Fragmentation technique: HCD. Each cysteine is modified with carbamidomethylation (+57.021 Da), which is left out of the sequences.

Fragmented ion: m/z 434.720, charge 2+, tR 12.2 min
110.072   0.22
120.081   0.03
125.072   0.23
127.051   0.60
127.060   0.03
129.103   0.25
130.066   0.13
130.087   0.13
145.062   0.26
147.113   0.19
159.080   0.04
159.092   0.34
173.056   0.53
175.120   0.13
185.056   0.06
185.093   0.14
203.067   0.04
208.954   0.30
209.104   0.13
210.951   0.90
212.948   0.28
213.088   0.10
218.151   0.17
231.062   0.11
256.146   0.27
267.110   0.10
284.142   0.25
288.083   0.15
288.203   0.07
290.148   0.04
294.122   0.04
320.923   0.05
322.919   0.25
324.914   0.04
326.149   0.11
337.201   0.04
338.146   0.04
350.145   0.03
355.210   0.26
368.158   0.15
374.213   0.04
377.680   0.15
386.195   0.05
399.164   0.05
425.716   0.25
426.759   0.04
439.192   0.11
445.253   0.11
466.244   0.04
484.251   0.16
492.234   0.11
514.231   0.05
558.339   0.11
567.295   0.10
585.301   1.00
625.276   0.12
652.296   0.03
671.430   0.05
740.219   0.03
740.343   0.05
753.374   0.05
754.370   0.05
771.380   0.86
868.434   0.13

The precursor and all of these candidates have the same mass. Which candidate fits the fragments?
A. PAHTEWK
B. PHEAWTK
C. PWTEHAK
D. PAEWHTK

PWTEHAK, option C.

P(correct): 99%
Annotation: 110.072 [imm(H)], 129.103 [y1-H2O], 130.087 [y1-NH3], 147.113 [y1], 159.092 [imm(W)], 209.104 [int(HA)], 218.151 [y2], 256.146 [a2], 267.110 [int(EH)], 284.142 [b2], 326.149 [b5++], 337.201 [y3-H2O], 338.146 [int(EHA)], 350.145 [int(TEH-H2O)], 355.210 [y3], 368.158 [int(TEH)], 377.680 [y6-NH3++], 386.195 [y6++], 425.716 [p-H2O++], 439.192 [int(TEHA)], 466.244 [y4-H2O], 484.251 [y4], 514.231 [b4], 567.295 [y5-H2O], 585.301 [y5], 753.374 [y6-H2O], 771.380 [y6], 868.434 [p]